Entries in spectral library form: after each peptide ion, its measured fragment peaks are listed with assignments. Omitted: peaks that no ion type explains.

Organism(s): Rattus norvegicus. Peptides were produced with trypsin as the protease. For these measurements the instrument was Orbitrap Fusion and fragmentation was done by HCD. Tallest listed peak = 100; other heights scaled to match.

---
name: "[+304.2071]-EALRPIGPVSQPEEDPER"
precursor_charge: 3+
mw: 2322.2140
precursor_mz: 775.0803
peaks:
  155.08: 1  # GP internal
  157.11: 2  # y1-H2O
  158.09: 4  # y1-NH3
  175.12: 38  # y1
  199.11: 5  # PE-CO internal
  226.12: 2  # QP internal
  227.10: 9  # PE internal
  268.17: 1  # PIG internal
  287.14: 2  # y2-NH3
  305.21: 3  # whole tag
  341.18: 2  # GPVS internal
  356.15: 2  # PEE internal
  383.20: 5  # y3-H2O
  384.19: 9  # y3-NH3
  387.74: 1  # b4^2
  401.21: 100  # y3
  427.76: 2  # b5-NH3^2
  434.26: 5  # b1
  471.17: 6  # PEED internal
  499.22: 1  # y4-NH3
  505.29: 5  # b2
  516.24: 3  # y4
  521.32: 1  # b7^2
  590.38: 1  # a3
  618.38: 2  # b3
  645.28: 3  # y5
  662.90: 1  # b10^2
  717.92: 1  # b11-H2O^2
  726.93: 6  # b11^2
  757.45: 6  # b4-NH3
  839.98: 1  # b13^2
  871.38: 5  # y7
  904.50: 2  # b14^2
  945.49: 2  # y17^2
  953.50: 1  # b15-NH3^2
  962.01: 5  # b15^2
  967.59: 1  # b6-NH3
  1024.61: 1  # b7-NH3
  1086.47: 2  # y9
  1282.59: 1  # y11
  1339.61: 2  # y12
  1424.85: 2  # a11
  1452.85: 2  # b11
  1549.75: 5  # y14
Estimated confidence: 0.99

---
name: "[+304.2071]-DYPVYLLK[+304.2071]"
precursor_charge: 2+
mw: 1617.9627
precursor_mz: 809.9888
peaks:
  136.08: 11  # imm. Y
  169.13: 8  # PV-CO internal
  197.13: 10  # PV internal
  277.16: 3  # YL internal
  305.21: 22  # whole tag
  360.19: 14  # YPV internal
  376.22: 3  # VYL internal
  420.24: 100  # b1
  451.32: 64  # y1
  473.28: 11  # PVYL internal
  555.31: 16  # a2
  564.40: 27  # y2
  583.30: 40  # b2
  677.49: 14  # y3
  680.36: 12  # b3
  751.43: 11  # a4
  779.43: 26  # b4
  840.55: 13  # y4
  914.49: 9  # a5
  942.49: 22  # b5
  1027.58: 3  # a6
  1036.68: 11  # y6
  1055.57: 13  # b6
  1199.73: 3  # y7
  1200.73: 3  # y7 iso1
Estimated confidence: 0.99